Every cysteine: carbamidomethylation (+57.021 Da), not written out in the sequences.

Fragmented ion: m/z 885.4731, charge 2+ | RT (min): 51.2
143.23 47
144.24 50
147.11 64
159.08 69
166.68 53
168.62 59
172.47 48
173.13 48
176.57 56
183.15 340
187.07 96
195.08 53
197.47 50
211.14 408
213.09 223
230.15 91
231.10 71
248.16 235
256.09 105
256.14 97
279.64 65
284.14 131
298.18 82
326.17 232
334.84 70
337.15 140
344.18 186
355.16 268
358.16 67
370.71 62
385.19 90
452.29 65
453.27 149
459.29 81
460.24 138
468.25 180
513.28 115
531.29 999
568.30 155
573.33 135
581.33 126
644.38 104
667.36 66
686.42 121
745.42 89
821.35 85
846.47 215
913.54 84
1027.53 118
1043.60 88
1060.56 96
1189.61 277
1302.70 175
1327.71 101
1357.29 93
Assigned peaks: y_4 at 531.29, internal-PL at 211.14, internal-PL-28 at 183.15, y_10 at 1189.61, b_4 at 355.16, y_2 at 248.16, y_7 at 846.47, b_5 at 468.25, y_11 at 1302.70, internal-PLIED at 568.30, internal-PLIE at 453.27, b_4-18 at 337.15, internal-PW at 284.14, b_6 at 581.33, y_4-18 at 513.28, y_5 at 644.38, internal-PW-28 at 256.14, b_2 at 187.07, y_9 at 1060.56, y_2-18 at 230.15, internal-PWT at 385.19, y_6 at 745.42, a_2 at 159.08, internal-IED at 358.16, internal-PLIEDV at 667.36, y_1 at 147.11
Sequence: [Acetyl]-SGAPLIEDVTTLPWTK
Confidence in the match: 85%
Modifications: acetylation on the N-terminus; Elemental formula: C81H128N18O26; Precursor error: +3.9 ppm; Cleavages seen: 11 of 15; Protein match: Hypothetical lipoprotein (Fjoh_0561, A5FMH4); Location: 59-74; Species: Flavobacterium johnsoniae; Observed mass: 1768.932 Da

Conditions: Organism of origin: Flavobacterium johnsoniae UW101. Proteolysis was carried out with trypsin. The mass spectrometer used for acquisition was Orbitrap Fusion Lumos.